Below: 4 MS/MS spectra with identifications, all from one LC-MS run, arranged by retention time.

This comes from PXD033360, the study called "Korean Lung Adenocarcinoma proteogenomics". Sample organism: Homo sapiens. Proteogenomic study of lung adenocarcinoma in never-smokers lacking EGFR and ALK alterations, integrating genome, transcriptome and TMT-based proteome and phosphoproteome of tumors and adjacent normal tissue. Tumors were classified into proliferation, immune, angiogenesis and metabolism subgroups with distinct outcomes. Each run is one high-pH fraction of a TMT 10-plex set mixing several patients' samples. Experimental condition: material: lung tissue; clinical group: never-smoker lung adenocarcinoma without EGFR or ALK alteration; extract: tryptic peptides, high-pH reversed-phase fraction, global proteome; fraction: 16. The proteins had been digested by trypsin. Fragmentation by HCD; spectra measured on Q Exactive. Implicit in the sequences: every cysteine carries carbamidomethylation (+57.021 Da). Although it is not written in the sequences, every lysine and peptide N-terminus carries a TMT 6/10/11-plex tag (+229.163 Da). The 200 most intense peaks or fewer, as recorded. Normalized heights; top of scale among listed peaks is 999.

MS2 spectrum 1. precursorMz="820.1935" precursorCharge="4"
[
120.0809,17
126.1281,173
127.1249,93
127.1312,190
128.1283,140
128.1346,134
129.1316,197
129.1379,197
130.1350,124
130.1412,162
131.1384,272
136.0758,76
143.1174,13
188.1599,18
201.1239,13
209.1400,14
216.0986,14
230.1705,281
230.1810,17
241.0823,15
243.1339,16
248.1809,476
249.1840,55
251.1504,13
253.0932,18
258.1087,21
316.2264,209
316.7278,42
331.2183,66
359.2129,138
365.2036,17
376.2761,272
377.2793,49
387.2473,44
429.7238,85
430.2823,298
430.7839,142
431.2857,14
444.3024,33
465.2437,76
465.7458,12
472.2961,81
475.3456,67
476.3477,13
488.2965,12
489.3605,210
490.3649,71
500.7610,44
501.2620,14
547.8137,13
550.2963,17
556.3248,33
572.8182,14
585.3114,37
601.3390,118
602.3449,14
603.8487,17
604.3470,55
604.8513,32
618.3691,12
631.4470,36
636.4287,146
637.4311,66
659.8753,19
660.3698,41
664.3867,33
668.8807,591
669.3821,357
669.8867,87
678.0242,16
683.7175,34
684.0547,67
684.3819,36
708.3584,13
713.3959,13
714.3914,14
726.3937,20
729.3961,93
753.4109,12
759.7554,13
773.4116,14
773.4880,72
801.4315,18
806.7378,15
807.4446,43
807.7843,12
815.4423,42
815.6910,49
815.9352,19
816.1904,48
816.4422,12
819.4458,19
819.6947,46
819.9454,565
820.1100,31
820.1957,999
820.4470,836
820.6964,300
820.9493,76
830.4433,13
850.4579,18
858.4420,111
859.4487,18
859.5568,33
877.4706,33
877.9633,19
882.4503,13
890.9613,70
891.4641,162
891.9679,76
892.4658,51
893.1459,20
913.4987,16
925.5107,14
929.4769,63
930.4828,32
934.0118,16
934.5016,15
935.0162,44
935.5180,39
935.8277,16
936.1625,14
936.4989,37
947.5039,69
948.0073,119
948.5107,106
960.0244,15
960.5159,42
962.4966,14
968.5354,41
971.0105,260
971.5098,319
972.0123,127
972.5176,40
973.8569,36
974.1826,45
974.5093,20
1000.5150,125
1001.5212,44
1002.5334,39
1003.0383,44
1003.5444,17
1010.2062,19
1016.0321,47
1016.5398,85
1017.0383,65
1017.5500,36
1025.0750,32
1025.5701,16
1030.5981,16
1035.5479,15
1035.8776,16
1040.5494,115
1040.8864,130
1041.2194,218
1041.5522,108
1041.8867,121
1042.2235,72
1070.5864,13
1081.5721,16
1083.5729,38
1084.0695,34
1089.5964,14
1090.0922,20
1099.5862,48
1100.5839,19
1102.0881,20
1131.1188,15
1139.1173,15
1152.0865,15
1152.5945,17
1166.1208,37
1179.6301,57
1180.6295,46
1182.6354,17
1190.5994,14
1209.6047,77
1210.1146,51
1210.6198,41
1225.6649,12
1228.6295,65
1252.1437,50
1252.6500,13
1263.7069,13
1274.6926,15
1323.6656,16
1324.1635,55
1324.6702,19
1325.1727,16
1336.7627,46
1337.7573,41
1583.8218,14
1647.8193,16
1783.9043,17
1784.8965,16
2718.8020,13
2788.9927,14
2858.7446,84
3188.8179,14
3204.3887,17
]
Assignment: EIEQEAAVELSQLRDPQHDLDRVK selected as M+1 (confidence 0.99)
Elemental formula: C135[13C]8H236N38[15N]2O47
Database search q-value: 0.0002
Annotation: reporter = 126.1281, reporter = 127.1249, reporter = 127.1312, reporter = 128.1283, reporter = 128.1346, reporter = 129.1316, reporter = 129.1379, reporter = 130.1350, reporter = 130.1412, reporter = 131.1384, internal-LS = 201.1239, internal-SQ = 216.0986, whole tag = 230.1705, internal-IE = 243.1339, internal-HD = 253.0932, internal-EQ = 258.1087, y3++ = 316.2264, y3++ isotope = 316.7278, a1+ = 331.2183, b1+ = 359.2129, y1+ = 376.2761, y1+ isotope = 377.2793, y5++ = 430.2823, y5++ isotope = 430.7839, y5++ 2nd isotope = 431.2857, a2+ = 444.3024, b2+ = 472.2961, y2+ = 475.3456, y2+ isotope = 476.3477, y7-NH3++ = 547.8137, y7++ = 556.3248, b3+ = 601.3390, b3+ isotope = 602.3449, y3+ = 631.4470, y9-H2O++ = 659.8753, y9-NH3++ = 660.3698, y9++ = 668.8807, y9++ isotope = 669.3821, y9++ 2nd isotope = 669.8867, y15+++ = 683.7175, y15+++ isotope = 684.0547, y10++ = 726.3937, b4+ = 729.3961, y17+++ = 759.7554, b19+++ = 806.7378, precursor-H2O++++ = 815.4423, precursor-NH3++++ = 815.6910, precursor-NH3++++ isotope = 815.9352, precursor-NH3++++ 2nd isotope = 816.1904, precursor-NH3++++ 3rd isotope = 816.4422, precursor++++ = 819.9454, precursor++++ isotope = 820.1957, precursor++++ 2nd isotope = 820.4470, precursor++++ 3rd isotope = 820.6964, a5+ = 830.4433, b5+ = 858.4420, b5+ isotope = 859.4487, y5+ = 859.5568, b14++ = 913.4987, b6+ = 929.4769, b6+ isotope = 930.4828, y22+++ = 935.8277, y22+++ isotope = 936.1625, y22+++ 2nd isotope = 936.4989, y14-NH3++ = 960.0244, b15-NH3++ = 962.4966, y14++ = 968.5354, b15++ = 971.0105, b15++ isotope = 971.5098, b15++ 2nd isotope = 972.0123, a7+ = 972.5176, b7+ = 1000.5150, b7+ isotope = 1001.5212, b7+ 2nd isotope = 1002.5334, b7+ 3rd isotope = 1003.5444, y15++ = 1025.0750, y15++ isotope = 1025.5701, b8-H2O+ = 1081.5721, b17++ = 1083.5729, b17++ isotope = 1084.0695, y16++ = 1089.5964, y16++ isotope = 1090.0922, b8+ = 1099.5862, b8+ isotope = 1100.5839, b18++ = 1152.0865, b18++ isotope = 1152.5945, b19++ = 1209.6047, b19++ isotope = 1210.1146, b19++ 2nd isotope = 1210.6198, b9+ = 1228.6295, y20++ = 1274.6926, b21++ = 1323.6656, b21++ isotope = 1324.1635, b21++ 2nd isotope = 1324.6702, b21++ 3rd isotope = 1325.1727, y9+ = 1336.7627, y9+ isotope = 1337.7573

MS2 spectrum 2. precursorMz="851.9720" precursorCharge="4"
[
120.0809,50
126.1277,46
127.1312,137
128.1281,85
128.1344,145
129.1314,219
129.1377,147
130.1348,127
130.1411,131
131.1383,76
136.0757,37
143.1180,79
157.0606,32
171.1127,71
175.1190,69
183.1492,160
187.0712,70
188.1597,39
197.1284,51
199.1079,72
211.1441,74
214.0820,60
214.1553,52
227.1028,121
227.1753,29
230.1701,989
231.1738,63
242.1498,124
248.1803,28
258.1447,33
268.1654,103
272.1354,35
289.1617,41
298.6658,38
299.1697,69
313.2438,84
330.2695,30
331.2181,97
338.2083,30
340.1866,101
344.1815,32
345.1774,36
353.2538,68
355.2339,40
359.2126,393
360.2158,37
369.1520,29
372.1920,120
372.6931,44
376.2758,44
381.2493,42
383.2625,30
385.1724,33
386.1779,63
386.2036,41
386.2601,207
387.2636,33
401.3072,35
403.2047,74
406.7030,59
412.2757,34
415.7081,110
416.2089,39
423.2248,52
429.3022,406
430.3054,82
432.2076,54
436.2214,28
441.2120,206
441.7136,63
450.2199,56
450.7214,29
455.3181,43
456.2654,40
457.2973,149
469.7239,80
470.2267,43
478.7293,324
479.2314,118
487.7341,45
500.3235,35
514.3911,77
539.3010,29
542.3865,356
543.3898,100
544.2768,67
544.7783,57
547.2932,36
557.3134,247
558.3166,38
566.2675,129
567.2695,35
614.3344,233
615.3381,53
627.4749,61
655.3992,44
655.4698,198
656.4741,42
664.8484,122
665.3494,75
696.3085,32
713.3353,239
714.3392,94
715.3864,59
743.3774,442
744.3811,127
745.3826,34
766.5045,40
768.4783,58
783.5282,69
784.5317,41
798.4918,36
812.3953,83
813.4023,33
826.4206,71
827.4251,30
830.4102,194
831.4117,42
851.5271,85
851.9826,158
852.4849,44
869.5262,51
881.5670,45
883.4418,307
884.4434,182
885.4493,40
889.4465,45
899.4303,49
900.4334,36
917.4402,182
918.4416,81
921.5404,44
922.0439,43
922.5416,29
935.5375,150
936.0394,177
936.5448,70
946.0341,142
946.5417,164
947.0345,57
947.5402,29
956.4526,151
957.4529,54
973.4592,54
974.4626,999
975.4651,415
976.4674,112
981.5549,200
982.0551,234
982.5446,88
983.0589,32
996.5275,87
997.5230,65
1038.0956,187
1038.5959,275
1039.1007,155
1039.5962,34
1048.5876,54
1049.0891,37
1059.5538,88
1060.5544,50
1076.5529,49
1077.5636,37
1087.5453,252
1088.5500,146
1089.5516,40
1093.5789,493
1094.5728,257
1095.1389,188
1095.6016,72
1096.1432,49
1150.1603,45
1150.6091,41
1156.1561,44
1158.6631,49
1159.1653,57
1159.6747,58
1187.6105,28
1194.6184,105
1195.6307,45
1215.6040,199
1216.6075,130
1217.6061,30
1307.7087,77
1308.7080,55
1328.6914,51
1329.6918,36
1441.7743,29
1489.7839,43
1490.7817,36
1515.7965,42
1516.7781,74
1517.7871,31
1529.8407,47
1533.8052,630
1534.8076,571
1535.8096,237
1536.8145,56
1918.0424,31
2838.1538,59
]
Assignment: EPTGESSGLQLLAKPELTPLGIFYNNR selected as M+2 (confidence 0.99)
Elemental formula: C148[13C]8H250N36[15N]2O46
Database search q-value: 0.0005
Annotation: imm. F = 120.0809, reporter = 126.1277, reporter = 127.1312, reporter = 128.1281, reporter = 128.1344, reporter = 129.1314, reporter = 129.1377, reporter = 130.1348, reporter = 130.1411, reporter = 131.1383, imm. Y = 136.0757, internal-GL-CO = 143.1180, internal-GL = 171.1127, y1+ = 175.1190, internal-PL-CO = 183.1492, internal-GE = 187.0712, internal-PT = 199.1079, internal-PL = 211.1441, internal-LQ-CO = 214.1553, internal-PE = 227.1028, internal-LL = 227.1753, whole tag = 230.1701, whole tag isotope = 231.1738, internal-LQ = 242.1498, internal-SGL = 258.1447, internal-PLG = 268.1654, y2-NH3+ = 272.1354, y2+ = 289.1617, internal-GLQ = 299.1697, a1+ = 331.2181, internal-PEL = 340.1866, internal-ELT = 344.1815, internal-SSGL = 345.1774, internal-LQL = 355.2339, b1+ = 359.2126, b1+ isotope = 360.2158, internal-PLGI = 381.2493, internal-PTGE = 385.1724, y3-NH3+ = 386.1779, internal-SGLQ = 386.2036, internal-AK-CO = 401.3072, y3+ = 403.2047, internal-AK = 429.3022, internal-AK isotope = 430.3054, internal-KP = 455.3181, b2+ = 456.2654, b3-H2O+ = 539.3010, internal-LAK = 542.3865, internal-LAK isotope = 543.3898, y9++ = 547.2932, b3+ = 557.3134, b3+ isotope = 558.3166, y4+ = 566.2675, y4+ isotope = 567.2695, b4+ = 614.3344, b4+ isotope = 615.3381, internal-AKPE = 655.3992, internal-LLAK = 655.4698, internal-LLAK isotope = 656.4741, y5-NH3+ = 696.3085, y5+ = 713.3353, y5+ isotope = 714.3392, a5+ = 715.3864, b5+ = 743.3774, b5+ isotope = 744.3811, b5+ 2nd isotope = 745.3826, b6-H2O+ = 812.3953, b6-H2O+ isotope = 813.4023, y6+ = 826.4206, y6+ isotope = 827.4251, b6+ = 830.4102, b6+ isotope = 831.4117, y7+ = 883.4418, y7+ isotope = 884.4434, y7+ 2nd isotope = 885.4493, a7+ = 889.4465, b7-H2O+ = 899.4303, b7-H2O+ isotope = 900.4334, b7+ = 917.4402, b7+ isotope = 918.4416, b14++ = 935.5375, b14++ isotope = 936.0394, b14++ 2nd isotope = 936.5448, y14++ = 946.0341, y14++ isotope = 946.5417, b8-H2O+ = 956.4526, b8-H2O+ isotope = 957.4529, b8+ = 974.4626, b8+ isotope = 975.4651, b8+ 2nd isotope = 976.4674, y15++ = 981.5549, y15++ isotope = 982.0551, y8+ = 996.5275, y8+ isotope = 997.5230, y16++ = 1038.0956, y16++ isotope = 1038.5959, y16++ 2nd isotope = 1039.1007, y16++ 3rd isotope = 1039.5962, b16++ = 1048.5876, b16++ isotope = 1049.0891, a9+ = 1059.5538, a9+ isotope = 1060.5544, y9-NH3+ = 1076.5529, y9-NH3+ isotope = 1077.5636, b9+ = 1087.5453, b9+ isotope = 1088.5500, b9+ 2nd isotope = 1089.5516, y9+ = 1093.5789, y9+ isotope = 1094.5728, y18-NH3++ = 1150.1603, y18++ = 1158.6631, y18++ isotope = 1159.1653, y18++ 2nd isotope = 1159.6747, a10+ = 1187.6105, y10+ = 1194.6184, y10+ isotope = 1195.6307, b10+ = 1215.6040, b10+ isotope = 1216.6075, b10+ 2nd isotope = 1217.6061, y11+ = 1307.7087, y11+ isotope = 1308.7080, b11+ = 1328.6914, b11+ isotope = 1329.6918, b12+ = 1441.7743, y13-H2O+ = 1515.7965, y13-NH3+ = 1516.7781, y13-NH3+ isotope = 1517.7871, y13+ = 1533.8052, y13+ isotope = 1534.8076, y13+ 2nd isotope = 1535.8096, y13+ 3rd isotope = 1536.8145

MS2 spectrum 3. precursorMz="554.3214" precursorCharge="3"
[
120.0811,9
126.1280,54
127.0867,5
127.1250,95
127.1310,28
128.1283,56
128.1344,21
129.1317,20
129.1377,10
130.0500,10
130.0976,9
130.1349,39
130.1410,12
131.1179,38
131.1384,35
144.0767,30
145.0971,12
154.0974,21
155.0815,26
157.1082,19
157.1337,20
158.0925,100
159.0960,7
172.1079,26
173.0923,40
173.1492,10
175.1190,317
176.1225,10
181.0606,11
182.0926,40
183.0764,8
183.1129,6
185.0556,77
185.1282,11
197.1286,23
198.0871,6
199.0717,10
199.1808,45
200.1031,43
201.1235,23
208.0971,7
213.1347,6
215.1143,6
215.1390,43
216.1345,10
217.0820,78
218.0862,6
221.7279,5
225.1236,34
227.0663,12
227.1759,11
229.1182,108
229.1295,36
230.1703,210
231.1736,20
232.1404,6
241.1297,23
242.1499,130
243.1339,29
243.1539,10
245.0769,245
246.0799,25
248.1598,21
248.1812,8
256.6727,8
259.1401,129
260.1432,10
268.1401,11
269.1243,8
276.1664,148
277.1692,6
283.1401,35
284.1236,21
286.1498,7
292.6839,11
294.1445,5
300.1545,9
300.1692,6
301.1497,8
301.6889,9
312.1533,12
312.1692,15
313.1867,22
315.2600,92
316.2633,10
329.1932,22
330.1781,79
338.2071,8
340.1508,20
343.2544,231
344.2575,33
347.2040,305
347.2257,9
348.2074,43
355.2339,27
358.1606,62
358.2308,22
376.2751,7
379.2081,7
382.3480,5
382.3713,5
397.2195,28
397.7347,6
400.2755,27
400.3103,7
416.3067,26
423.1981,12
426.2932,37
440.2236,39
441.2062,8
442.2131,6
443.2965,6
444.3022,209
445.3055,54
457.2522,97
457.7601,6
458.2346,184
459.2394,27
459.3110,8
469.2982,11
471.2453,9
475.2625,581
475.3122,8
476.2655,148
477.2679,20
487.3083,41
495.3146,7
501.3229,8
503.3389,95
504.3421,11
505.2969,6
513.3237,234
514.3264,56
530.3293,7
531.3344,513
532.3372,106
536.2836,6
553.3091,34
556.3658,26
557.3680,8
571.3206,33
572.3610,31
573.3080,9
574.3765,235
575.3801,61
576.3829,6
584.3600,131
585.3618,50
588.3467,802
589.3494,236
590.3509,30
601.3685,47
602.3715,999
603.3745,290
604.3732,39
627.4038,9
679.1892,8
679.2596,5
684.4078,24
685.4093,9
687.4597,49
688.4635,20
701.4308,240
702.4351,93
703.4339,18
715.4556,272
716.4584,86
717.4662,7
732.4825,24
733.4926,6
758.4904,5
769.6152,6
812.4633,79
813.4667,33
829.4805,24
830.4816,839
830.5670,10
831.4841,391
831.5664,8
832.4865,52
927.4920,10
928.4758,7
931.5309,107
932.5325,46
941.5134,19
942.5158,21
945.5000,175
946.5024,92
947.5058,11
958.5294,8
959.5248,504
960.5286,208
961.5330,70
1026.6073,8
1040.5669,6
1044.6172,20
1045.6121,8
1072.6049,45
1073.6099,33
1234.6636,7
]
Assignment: LTSALDELLQATR selected as M+1 (confidence 0.99)
Elemental formula: C69[13C]4H127N18[15N]O24
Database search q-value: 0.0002
Annotation: reporter = 126.1280, reporter = 127.1250, reporter = 127.1310, reporter = 128.1283, reporter = 128.1344, reporter = 129.1317, reporter = 129.1377, reporter = 130.1349, reporter = 130.1410, reporter = 131.1384, internal-AT-CO = 145.0971, internal-AT-H2O = 155.0815, y1-H2O+ = 157.1082, internal-AL-CO = 157.1337, y1-NH3+ = 158.0925, y1-NH3+ isotope = 159.0960, internal-QA-CO = 172.1079, internal-AT = 173.0923, y1+ = 175.1190, y1+ isotope = 176.1225, internal-AL = 185.1282, internal-LL-CO = 199.1808, internal-QA = 200.1031, internal-LD-CO = 201.1235, internal-EL-CO = 215.1390, internal-DE-CO = 217.0820, internal-DE-CO isotope = 218.0862, internal-EL-H2O = 225.1236, internal-DE-H2O = 227.0663, internal-LL = 227.1759, internal-LD = 229.1182, y4-H2O++ = 229.1295, whole tag = 230.1703, whole tag isotope = 231.1736, internal-LQ = 242.1499, internal-EL = 243.1339, internal-LQ isotope = 243.1539, internal-DE = 245.0769, internal-DE isotope = 246.0799, y2-NH3+ = 259.1401, y2-NH3+ isotope = 260.1432, y2+ = 276.1664, y2+ isotope = 277.1692, internal-QAT-H2O = 283.1401, internal-ALD = 300.1545, internal-QAT = 301.1497, internal-LQA = 313.1867, a1+ = 315.2600, a1+ isotope = 316.2633, y3-H2O+ = 329.1932, y3-NH3+ = 330.1781, internal-LDE-H2O = 340.1508, b1+ = 343.2544, b1+ isotope = 344.2575, y3+ = 347.2040, y3+ isotope = 348.2074, internal-LLQ = 355.2339, internal-LDE = 358.1606, a2+ = 416.3067, b2-H2O+ = 426.2932, b2+ = 444.3022, b2+ isotope = 445.3055, y4-H2O+ = 457.2522, y4-NH3+ = 458.2346, y4-NH3+ isotope = 459.2394, internal-LDEL = 471.2453, y4+ = 475.2625, y4+ isotope = 476.2655, y4+ 2nd isotope = 477.2679, a3+ = 503.3389, a3+ isotope = 504.3421, b3-H2O+ = 513.3237, b3-H2O+ isotope = 514.3264, b3+ = 531.3344, b3+ isotope = 532.3372, y5-NH3+ = 571.3206, a4+ = 574.3765, a4+ isotope = 575.3801, a4+ 2nd isotope = 576.3829, b4-H2O+ = 584.3600, b4-H2O+ isotope = 585.3618, y5+ = 588.3467, y5+ isotope = 589.3494, y5+ 2nd isotope = 590.3509, b4+ = 602.3715, b4+ isotope = 603.3745, b4+ 2nd isotope = 604.3732, y6-NH3+ = 684.4078, y6-NH3+ isotope = 685.4093, a5+ = 687.4597, a5+ isotope = 688.4635, y6+ = 701.4308, y6+ isotope = 702.4351, y6+ 2nd isotope = 703.4339, b5+ = 715.4556, b5+ isotope = 716.4584, b5+ 2nd isotope = 717.4662, b6+ = 830.4816, b6+ isotope = 831.4841, b6+ 2nd isotope = 832.4865, y8-H2O+ = 927.4920, y8-NH3+ = 928.4758, a7+ = 931.5309, a7+ isotope = 932.5325, b7-H2O+ = 941.5134, b7-H2O+ isotope = 942.5158, y8+ = 945.5000, y8+ isotope = 946.5024, y8+ 2nd isotope = 947.5058, b7+ = 959.5248, b7+ isotope = 960.5286, b7+ 2nd isotope = 961.5330, y9-H2O+ = 1040.5669, a8+ = 1044.6172, a8+ isotope = 1045.6121, b8+ = 1072.6049, b8+ isotope = 1073.6099

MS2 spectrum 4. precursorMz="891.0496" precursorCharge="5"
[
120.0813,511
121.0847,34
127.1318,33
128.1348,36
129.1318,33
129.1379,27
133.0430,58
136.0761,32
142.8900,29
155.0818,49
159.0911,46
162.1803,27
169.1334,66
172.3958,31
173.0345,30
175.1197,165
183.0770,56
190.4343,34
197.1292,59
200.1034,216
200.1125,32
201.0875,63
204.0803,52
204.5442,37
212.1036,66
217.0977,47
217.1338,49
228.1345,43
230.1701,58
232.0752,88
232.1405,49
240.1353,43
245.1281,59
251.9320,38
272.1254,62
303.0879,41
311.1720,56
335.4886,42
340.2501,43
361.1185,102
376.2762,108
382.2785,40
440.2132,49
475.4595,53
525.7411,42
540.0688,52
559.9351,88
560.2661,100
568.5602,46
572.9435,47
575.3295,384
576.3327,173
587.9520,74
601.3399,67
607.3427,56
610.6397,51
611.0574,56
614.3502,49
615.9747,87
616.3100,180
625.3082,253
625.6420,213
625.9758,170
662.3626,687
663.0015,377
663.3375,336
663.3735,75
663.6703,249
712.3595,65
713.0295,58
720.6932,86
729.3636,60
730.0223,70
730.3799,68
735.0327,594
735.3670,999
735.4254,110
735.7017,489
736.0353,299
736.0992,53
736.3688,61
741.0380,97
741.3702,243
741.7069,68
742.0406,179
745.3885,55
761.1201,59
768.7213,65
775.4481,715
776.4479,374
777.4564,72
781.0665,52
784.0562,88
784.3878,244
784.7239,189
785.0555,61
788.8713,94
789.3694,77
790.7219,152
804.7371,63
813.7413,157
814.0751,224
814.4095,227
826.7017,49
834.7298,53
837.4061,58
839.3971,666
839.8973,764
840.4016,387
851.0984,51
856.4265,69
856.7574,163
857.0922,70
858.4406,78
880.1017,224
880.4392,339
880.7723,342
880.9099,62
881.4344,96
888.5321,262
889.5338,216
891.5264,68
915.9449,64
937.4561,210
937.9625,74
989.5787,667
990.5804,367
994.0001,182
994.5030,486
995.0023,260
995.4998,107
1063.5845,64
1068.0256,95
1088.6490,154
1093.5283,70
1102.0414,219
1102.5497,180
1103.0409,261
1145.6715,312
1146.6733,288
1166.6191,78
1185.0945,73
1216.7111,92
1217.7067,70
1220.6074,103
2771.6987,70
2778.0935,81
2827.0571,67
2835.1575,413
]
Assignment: ELEEQHGIHCNM[Oxidation]TLLFSFAQAVACAEAGVTLISPFVGR selected as M+3 (confidence 0.90)
Elemental formula: C193[13C]4H308N51[15N]O59S3
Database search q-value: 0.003
Annotation: imm. F = 120.0813, imm. F isotope = 121.0847, reporter = 127.1318, reporter = 128.1348, reporter = 129.1318, reporter = 129.1379, imm. C(cam) = 133.0430, y1+ = 175.1197, internal-AGV = 228.1345, whole tag = 230.1701, y2+ = 232.1405, internal-AEA = 272.1254, internal-CAE = 361.1185, y5+ = 575.3295, y5+ isotope = 576.3327, b3+ = 601.3399, y6+ = 662.3626, b4+ = 730.3799, y7+ = 775.4481, y7+ isotope = 776.4479, y7+ 2nd isotope = 777.4564, b11++ = 788.8713, b11++ isotope = 789.3694, b5+ = 858.4406, y8+ = 888.5321, y8+ isotope = 889.5338, y9+ = 989.5787, y9+ isotope = 990.5804, y10+ = 1088.6490, y11+ = 1145.6715, y11+ isotope = 1146.6733, y12+ = 1216.7111, y12+ isotope = 1217.7067